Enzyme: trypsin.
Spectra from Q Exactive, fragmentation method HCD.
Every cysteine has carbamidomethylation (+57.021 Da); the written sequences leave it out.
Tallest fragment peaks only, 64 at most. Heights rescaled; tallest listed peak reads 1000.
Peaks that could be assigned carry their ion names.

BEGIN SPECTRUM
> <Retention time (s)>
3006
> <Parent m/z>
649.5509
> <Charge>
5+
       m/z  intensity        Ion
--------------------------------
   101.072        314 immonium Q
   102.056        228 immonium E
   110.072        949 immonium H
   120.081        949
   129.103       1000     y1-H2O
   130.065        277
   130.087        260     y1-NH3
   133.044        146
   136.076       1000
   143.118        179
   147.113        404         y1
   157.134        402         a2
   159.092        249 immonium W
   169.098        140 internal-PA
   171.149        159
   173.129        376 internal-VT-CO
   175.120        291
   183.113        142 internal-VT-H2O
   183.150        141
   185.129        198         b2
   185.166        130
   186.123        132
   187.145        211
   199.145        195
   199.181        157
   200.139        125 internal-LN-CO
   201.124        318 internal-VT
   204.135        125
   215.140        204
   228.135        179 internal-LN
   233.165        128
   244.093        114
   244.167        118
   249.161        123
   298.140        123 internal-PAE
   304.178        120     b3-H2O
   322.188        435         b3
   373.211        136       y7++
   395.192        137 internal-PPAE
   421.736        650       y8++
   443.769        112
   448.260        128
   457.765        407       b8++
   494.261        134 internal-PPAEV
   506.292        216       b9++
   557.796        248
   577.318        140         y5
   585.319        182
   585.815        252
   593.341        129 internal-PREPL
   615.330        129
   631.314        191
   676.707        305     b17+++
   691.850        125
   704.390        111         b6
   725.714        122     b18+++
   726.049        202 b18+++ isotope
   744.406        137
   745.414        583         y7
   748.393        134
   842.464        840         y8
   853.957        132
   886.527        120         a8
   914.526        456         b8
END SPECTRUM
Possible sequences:
1. ALHPREPLPPIQQHIWNM(ox)LNPPAEVTTK: 0.90
Chemical formula: C147H231N41O40S; Precursor mass error: +4.9 ppm; Cleavages seen: 11 of 27; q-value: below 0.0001; From protein: X-ray repair cross-complementing protein 5 (XRCC5, P13010); Residues whose order the peaks leave open: A1-L2, P4-E6, P7-L8, P10-N17, L19-N20, P22-A23, E24-T27